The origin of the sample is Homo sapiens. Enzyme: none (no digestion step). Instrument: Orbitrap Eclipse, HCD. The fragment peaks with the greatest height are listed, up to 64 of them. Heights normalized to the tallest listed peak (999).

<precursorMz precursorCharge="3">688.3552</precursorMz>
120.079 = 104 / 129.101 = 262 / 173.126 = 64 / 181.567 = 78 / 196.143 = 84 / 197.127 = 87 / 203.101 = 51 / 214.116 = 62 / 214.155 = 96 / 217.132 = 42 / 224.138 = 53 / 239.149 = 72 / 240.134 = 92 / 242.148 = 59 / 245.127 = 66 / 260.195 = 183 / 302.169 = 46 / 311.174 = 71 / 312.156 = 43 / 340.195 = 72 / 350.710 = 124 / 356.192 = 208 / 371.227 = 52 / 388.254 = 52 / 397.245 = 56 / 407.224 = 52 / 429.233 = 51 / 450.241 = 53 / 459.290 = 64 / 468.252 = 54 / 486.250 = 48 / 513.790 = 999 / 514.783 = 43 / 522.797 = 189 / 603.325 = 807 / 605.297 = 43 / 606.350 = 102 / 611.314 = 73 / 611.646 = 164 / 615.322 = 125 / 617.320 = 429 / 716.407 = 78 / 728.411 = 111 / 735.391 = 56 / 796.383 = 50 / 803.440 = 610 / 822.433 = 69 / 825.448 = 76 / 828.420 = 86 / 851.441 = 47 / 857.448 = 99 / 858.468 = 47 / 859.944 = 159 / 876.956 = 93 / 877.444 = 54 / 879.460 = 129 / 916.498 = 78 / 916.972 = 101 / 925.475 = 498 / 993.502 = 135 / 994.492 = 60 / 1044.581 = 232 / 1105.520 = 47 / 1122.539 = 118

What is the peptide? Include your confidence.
{"GGVPGGKQFIENGSEFAQKL": "near certain"}

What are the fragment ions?
120.08,immonium F
214.12,b3
260.20,y2
311.17,b4
340.20,int(PGGK)
371.23,y3-NH3
388.25,y3
459.29,y4
468.25,int(PGGKQ)
606.35,y5
615.32,int(PGGKQF)
617.32,y17³⁺
735.39,y6
822.43,y7
876.96,y16²⁺
879.46,y8
916.97,y17-NH3²⁺
925.48,y17²⁺
993.50,y9
1105.52,y10-NH3
1122.54,y10